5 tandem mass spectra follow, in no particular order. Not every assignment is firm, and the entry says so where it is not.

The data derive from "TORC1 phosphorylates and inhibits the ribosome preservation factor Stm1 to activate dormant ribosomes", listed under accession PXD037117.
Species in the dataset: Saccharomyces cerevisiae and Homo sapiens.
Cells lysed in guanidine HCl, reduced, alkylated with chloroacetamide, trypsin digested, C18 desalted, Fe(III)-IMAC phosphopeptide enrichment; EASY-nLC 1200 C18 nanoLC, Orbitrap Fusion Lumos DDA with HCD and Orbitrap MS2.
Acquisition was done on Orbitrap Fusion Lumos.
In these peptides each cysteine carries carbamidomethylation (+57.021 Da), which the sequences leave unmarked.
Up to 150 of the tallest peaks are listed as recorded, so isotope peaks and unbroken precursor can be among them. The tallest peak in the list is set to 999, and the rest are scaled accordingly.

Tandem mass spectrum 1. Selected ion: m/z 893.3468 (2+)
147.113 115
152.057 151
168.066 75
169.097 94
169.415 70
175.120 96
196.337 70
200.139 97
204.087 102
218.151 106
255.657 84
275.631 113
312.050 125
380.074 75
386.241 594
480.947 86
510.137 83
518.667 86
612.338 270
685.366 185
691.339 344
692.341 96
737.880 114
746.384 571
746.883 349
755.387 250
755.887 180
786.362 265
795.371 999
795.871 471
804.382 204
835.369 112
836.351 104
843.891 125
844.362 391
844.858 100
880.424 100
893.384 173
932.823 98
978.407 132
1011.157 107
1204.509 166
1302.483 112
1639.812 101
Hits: unknown

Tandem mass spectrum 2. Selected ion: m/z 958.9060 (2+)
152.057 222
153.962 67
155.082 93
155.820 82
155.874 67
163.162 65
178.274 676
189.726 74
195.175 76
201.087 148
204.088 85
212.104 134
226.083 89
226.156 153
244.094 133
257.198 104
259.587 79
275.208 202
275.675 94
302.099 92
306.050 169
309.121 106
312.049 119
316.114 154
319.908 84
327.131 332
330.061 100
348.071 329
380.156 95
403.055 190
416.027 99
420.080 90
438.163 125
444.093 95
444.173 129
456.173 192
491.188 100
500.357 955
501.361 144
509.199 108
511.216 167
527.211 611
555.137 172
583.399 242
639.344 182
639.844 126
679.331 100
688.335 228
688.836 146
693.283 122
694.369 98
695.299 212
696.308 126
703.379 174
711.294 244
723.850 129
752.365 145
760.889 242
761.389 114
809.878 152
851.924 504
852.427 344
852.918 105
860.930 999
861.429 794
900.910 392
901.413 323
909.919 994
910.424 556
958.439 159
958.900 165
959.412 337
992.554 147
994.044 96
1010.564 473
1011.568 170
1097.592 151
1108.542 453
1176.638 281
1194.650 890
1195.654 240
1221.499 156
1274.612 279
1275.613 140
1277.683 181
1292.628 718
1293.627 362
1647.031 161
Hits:
#1 AEDGAT[Phospho]PSPSNET[Phospho]PKKK, probability 98%
Interpreted peaks: 201.087 is b2 | 226.083 is int. NE-H2O | 226.156 is int. PK | 244.094 is int. NE | 257.198 is y2-H2O | 275.208 is y2 | 302.099 is int. EDG | 316.114 is b3 | 444.173 is b5 | 500.357 is y4 | 501.361 is y4+i | 527.211 is b6-H3PO4 | 583.399 is y5-H3PO4 | 688.335 is y12-H3PO4(2+) | 688.836 is y12-H3PO4(2+)+i | 711.294 is b8-H3PO4 | 723.850 is y13-H3PO4(2+) | 752.365 is y14-H3PO4(2+) | 809.878 is y15-H3PO4(2+) | 909.919 is parent-H3PO4(2+) | 910.424 is parent-H3PO4(2+)+i | 958.900 is parent(2+) | 959.412 is parent(2+)+i | 1010.564 is y9-H3PO4 | 1011.568 is y9-H3PO4+i | 1097.592 is y10-H3PO4 | 1108.542 is y9 | 1194.650 is y11-H3PO4 | 1195.654 is y11-H3PO4+i | 1274.612 is y11-H2O | 1275.613 is y11-H2O+i | 1292.628 is y11 | 1293.627 is y11+i

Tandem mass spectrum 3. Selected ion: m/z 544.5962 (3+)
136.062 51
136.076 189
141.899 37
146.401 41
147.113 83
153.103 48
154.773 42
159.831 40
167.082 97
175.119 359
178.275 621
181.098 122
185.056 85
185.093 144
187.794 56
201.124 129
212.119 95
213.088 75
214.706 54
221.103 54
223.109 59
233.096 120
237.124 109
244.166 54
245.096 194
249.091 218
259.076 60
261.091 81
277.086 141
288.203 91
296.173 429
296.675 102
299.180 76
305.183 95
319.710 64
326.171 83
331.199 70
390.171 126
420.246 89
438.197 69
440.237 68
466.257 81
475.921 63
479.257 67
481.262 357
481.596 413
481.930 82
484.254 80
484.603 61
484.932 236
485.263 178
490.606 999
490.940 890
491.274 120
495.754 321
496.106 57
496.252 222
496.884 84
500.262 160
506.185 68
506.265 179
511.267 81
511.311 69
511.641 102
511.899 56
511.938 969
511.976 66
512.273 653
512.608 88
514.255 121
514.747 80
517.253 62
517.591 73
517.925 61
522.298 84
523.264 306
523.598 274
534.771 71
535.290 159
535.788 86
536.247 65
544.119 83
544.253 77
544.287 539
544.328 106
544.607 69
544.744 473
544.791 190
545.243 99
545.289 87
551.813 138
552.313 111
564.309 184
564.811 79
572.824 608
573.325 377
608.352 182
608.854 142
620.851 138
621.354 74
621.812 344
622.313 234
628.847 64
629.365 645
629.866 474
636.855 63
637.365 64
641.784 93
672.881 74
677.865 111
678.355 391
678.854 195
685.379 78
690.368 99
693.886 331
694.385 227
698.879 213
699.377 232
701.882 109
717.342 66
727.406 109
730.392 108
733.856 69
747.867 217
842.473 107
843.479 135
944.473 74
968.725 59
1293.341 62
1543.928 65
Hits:
#1 M[Oxidation]EITIRNS[Phospho]PYRR, probability 99%
Interpreted peaks: 136.076 is Y immonium | 175.119 is y1 | 213.088 is b2-CH4SO | 249.091 is a2 | 259.076 is b2-H2O | 277.086 is b2 | 296.173 is y4(2+) | 296.675 is y4(2+)+i | 326.171 is b3-CH4SO | 390.171 is b3 | 511.938 is parent-H3PO4(3+) | 512.273 is parent-H3PO4(3+)+i | 512.608 is parent-H3PO4(3+)+2i | 514.747 is y7(2+) | 522.298 is y8-H3PO4(2+) | 523.264 is parent-CH4SO(3+) | 523.598 is parent-CH4SO(3+)+i | 572.824 is y9-H3PO4(2+) | 573.325 is y4-H2O | 621.812 is y9(2+) | 622.313 is y9(2+)+i | 629.365 is y10-H3PO4(2+) | 629.866 is y10-H3PO4(2+)+i | 678.355 is y10(2+) | 678.854 is y10(2+)+i | 693.886 is y11-H3PO4(2+) | 694.385 is y11-H3PO4(2+)+i

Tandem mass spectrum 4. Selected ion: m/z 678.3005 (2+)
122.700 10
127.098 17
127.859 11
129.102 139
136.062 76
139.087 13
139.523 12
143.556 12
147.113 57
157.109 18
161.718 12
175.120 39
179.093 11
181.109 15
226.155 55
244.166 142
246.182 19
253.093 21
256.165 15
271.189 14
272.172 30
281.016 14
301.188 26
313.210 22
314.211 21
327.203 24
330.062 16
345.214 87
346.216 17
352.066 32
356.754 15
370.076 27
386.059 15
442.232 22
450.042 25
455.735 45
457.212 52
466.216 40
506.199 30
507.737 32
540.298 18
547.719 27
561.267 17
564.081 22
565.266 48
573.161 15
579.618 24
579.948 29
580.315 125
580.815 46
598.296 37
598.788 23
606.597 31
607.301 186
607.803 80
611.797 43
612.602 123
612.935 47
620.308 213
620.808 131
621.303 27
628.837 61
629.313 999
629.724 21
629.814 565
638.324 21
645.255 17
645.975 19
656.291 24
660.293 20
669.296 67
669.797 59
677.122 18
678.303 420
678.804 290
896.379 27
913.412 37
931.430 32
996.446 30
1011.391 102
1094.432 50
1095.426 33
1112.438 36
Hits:
#1 GRRTS[Phospho]EEDTPK, probability 70%
#2 GRRT[Phospho]SEEDTPK, probability 30%
These differ only in where the modification sits.
Interpreted peaks, assuming the first: 129.102 is y1-H2O | 147.113 is y1 | 226.155 is y2-H2O | 244.166 is y2 | 313.210 is int. RR | 327.203 is y3-H2O | 345.214 is y3 | 346.216 is y3+i | 442.232 is y4-H2O | 457.212 is b8-H3PO4(2+) | 506.199 is b8(2+) | 507.737 is b9-H3PO4(2+) | 540.298 is b5-H3PO4 | 547.719 is b9-H2O(2+) | 629.313 is parent-H3PO4(2+) | 629.814 is parent-H3PO4(2+)+i | 669.296 is parent-H2O(2+) | 669.797 is parent-H2O(2+)+i | 678.303 is parent(2+) | 678.804 is parent(2+)+i | 913.412 is b8-H3PO4 | 1011.391 is b8 | 1094.432 is b9-H2O | 1095.426 is b9-H2O+i | 1112.438 is b9

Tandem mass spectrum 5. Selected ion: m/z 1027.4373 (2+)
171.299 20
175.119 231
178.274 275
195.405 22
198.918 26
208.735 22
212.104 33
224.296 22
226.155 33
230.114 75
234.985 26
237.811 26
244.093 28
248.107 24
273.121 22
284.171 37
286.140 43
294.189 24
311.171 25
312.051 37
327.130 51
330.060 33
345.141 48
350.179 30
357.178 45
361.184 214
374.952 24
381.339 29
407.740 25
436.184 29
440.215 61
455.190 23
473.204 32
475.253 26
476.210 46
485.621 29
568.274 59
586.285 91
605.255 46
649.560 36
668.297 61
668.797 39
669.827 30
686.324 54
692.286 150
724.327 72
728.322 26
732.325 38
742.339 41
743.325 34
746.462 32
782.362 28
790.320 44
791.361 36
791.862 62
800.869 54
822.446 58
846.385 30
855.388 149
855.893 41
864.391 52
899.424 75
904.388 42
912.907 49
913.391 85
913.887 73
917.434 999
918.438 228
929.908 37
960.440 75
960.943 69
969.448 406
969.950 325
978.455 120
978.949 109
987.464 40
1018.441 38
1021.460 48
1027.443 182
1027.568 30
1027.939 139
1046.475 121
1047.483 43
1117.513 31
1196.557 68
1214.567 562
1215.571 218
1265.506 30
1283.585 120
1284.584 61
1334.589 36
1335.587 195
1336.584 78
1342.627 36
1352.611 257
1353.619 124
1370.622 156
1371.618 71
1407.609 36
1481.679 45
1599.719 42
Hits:
#1 IDGATQSS[Phospho]PAEPKSEDADR, probability 95%
Interpreted peaks: 175.119 is y1 | 212.104 is int. TQ-H2O | 226.155 is int. PK | 230.114 is int. TQ | 244.093 is int. DGA | 273.121 is y2-NH3 | 286.140 is b3 | 345.141 is int. DGAT | 357.178 is b4 | 361.184 is y3 | 440.215 is b5-H2O | 476.210 is y4 | 568.274 is b6-H2O | 586.285 is b6 | 605.255 is y5 | 692.286 is y6 | 742.339 is b8-H3PO4 | 790.320 is y14-NH3(2+) | 864.391 is y17-H3PO4(2+) | 899.424 is y8-H2O | 904.388 is y17-H2O(2+) | 913.391 is y17(2+) | 913.887 is y17(2+)+i | 917.434 is y8 | 918.438 is y8+i | 978.455 is parent-H3PO4(2+) | 978.949 is parent-H3PO4(2+)+i | 1018.441 is parent-H2O(2+) | 1027.443 is parent(2+) | 1027.939 is parent(2+)+i | 1046.475 is y9 | 1047.483 is y9+i | 1117.513 is y10 | 1196.557 is y11-H2O | 1214.567 is y11 | 1215.571 is y11+i | 1283.585 is y12-H3PO4 | 1284.584 is y12-H3PO4+i | 1370.622 is y13-H3PO4 | 1371.618 is y13-H3PO4+i | 1599.719 is y15-H3PO4